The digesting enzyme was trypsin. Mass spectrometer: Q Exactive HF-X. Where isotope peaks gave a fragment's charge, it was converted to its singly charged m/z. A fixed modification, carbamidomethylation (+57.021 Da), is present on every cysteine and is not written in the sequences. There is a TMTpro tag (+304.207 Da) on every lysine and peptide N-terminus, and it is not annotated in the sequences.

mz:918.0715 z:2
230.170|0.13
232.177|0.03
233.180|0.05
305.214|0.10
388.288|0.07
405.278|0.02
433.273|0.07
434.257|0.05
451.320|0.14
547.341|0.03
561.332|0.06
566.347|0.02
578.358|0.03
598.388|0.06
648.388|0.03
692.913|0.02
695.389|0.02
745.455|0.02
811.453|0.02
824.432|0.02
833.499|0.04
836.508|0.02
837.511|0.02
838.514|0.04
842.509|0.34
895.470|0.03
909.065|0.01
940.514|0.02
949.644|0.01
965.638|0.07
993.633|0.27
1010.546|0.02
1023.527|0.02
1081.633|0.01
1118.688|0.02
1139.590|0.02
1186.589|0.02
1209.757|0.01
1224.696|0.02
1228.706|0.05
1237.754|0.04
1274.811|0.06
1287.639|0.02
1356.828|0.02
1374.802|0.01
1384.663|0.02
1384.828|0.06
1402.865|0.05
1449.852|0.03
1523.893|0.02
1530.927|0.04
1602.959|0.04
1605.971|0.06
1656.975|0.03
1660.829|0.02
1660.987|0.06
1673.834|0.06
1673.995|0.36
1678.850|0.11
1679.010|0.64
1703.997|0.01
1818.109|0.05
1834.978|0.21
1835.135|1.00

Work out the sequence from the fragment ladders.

Charge 2+ and m/z 918.0715 put the neutral mass of the precursor at 1834.128 Da.

Start at 19.018 (water plus a proton) and follow the y series from the C-terminus:
y1 451.320: +432.302 = K(+304.21)
y2 598.388: +147.068 = F
y3 745.455: +147.067 = F
y4 842.509: +97.054 = P
y5 1274.811: +432.302 = K(+304.21)
y6 1402.865: +128.054 = Q
Whole peptide (MH+) minus the last y ion: 432.27 = Q with the terminal +304.21

b series | from N-terminus | start H+ (1.007):
b1 433.273: +432.266 = Q with the terminal +304.21
b2 561.332: +128.059 = Q
b3 993.633: +432.301 = K(+304.21)
b5 1237.754: +244.121 = a gap that may be F + P, or L/I + M (this step gives no order)
b6 1384.828: +147.074 = F
Remaining mass between the last b ion and MH+ - H2O: 432.30 = K(+304.21)

The matching sequence is QQKPFFK, which has a calculated mass of 1834.129 Da.

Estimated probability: 99%
Peaks accounted for:
1835.135: prec
842.509: y4
993.633: b3
451.320: y1
305.214: intact tag
965.638: a3
433.273: b1
1384.828: b6
561.332: b2
1274.811: y5
598.388: y2
1402.865: y6
1237.754: b5
1356.828: a6
405.278: a1
745.455: y3
692.913: b6 2+
1209.757: a5
909.065: prec-H2O 2+